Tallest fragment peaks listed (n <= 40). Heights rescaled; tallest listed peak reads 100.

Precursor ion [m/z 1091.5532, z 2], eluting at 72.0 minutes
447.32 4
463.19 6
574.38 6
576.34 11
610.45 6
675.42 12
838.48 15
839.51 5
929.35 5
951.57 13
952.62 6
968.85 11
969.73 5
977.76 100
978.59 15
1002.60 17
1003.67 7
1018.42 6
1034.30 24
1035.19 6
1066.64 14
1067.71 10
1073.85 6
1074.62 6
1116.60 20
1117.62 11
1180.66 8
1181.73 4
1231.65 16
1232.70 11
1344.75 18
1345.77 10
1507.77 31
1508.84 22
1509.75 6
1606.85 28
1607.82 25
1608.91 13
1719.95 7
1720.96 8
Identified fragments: 574.38 -> y5 | 1002.60 -> y9 | 1116.60 -> y10 | 1231.65 -> y11 | 1344.75 -> y12 | 1507.77 -> y13 | 1606.85 -> y14 | 1719.95 -> y15 | 929.35 -> y16^2 | 977.76 -> y17^2 | 1034.30 -> y18^2 | 463.19 -> b4 | 576.34 -> b5 | 675.42 -> b6 | 838.48 -> b7 | 951.57 -> b8 | 1066.64 -> b9 | 1180.66 -> b10 | 839.51 -> b7 13C | 952.62 -> b8 13C | 1003.67 -> y9 13C | 1067.71 -> b9 13C | 1117.62 -> y10 13C | 1181.73 -> b10 13C | 1232.70 -> y11 13C | 1345.77 -> y12 13C | 1508.84 -> y13 13C | 1607.82 -> y14 13C | 1720.96 -> y15 13C
ID: DIPHIVYLDNPESDLSNLK
Chance of being right: 99%
Modifications: none; Precursor mass error: -1.6 ppm; Bond coverage: 11 of 18; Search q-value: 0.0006; Precursor neutral mass: 2181.092 Da; Residues whose order the peaks leave open: P11-D14, L15-K19

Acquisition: Experimental condition: medium: YCFA medium. Proteolysis was carried out with trypsin. Frag. method: CID. Fragment masses are of low resolution, good to about 0.5 m/z.